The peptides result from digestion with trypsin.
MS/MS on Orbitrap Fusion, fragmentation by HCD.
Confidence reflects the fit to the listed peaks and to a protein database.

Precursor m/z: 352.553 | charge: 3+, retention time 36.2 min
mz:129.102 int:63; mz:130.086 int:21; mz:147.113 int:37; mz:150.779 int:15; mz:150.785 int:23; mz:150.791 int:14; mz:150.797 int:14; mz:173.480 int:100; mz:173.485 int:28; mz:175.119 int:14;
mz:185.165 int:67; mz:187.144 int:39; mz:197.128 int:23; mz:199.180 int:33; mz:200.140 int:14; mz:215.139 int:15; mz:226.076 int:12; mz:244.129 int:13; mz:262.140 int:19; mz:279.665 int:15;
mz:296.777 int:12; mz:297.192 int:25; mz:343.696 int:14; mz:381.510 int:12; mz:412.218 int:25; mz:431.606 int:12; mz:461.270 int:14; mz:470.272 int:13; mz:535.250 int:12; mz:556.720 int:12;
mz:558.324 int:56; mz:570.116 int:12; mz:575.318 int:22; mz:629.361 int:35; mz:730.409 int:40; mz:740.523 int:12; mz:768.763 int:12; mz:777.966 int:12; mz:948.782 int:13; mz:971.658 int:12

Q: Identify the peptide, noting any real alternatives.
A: VLITAPAKDK [99%]

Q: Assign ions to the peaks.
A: {"y1": 147.113, "y2": 262.140, "y4": 461.270, "y5": 558.324, "y5++": 279.665, "y6": 629.361, "y7": 730.409, "y1-H2O": 129.102, "y1-NH3": 130.086, "y2-H2O": 244.129, "a2": 185.165, "internal PAK": 297.192, "internal PAKD": 412.218}

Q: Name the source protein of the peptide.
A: Glyceraldehyde-3-phosphate dehydrogenase A, chloroplastic (GAPA, P50362), residues 155 to 164.

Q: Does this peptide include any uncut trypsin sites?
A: Yes: after K8 (1 in all).